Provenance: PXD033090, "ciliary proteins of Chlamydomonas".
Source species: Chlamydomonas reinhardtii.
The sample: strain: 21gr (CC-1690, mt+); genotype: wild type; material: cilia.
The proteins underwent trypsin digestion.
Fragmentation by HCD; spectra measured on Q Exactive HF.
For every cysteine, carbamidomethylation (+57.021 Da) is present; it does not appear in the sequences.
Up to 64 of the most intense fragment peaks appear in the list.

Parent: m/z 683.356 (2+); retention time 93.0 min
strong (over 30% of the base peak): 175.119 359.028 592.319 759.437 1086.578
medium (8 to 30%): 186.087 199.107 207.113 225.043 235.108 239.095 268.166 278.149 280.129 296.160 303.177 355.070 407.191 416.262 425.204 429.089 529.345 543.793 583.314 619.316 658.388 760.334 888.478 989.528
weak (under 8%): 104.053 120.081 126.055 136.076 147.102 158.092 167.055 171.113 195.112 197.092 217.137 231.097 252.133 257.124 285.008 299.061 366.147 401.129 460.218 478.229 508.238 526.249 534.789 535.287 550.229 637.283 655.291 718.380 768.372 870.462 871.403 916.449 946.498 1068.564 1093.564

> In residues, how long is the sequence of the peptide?
The peptide has 12 residues.

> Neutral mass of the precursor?
1364.697 Da, obtained as 2 × (m/z − 1.00728).

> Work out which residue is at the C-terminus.
R (arginine).

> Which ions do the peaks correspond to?
y1 +R	175.119
y2 +Q	303.177
y3 +L	416.262
y4 +I	529.345
y5 +E	658.388
y6 +T	759.437
y7 +E	888.478
y8 +T	989.528
y9 +P	1086.578
y9(2+)	543.793
y10(2+) +P	592.319
b3 +[Gln->pyro-Glu]-QAP	280.129
b5 +PT	478.229
y1-17	158.092
y7-18	870.462
y9-18	1068.564
y9-18(2+)	534.789
y10-18(2+)	583.314
b5-18	460.218
a3	252.133
internal-PT-28	171.113
internal-PP	195.112
internal-PT	199.107
internal-TE	231.097
internal-PPT-18	278.149
internal-PPT	296.160
internal-PPTE	425.204
internal-PPTET	526.249
internal-PPTETE	655.291
y9-18(2+) M+1	535.287

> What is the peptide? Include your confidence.
[Gln->pyro-Glu]-QAPPTETEILQR (very high)

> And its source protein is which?
Cilia- and flagella-associated protein 45 (CFAP45, A8I9E8), residues 115 to 126.

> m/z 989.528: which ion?
The identity of the m/z 989.528 peak is y8: the last 8 residues (TETEILQR), charge 1+.

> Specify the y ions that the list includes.
y1, y2, y3, y4, y5, y6, y7, y8, y9 and y10.

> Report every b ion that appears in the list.
b3 and b5.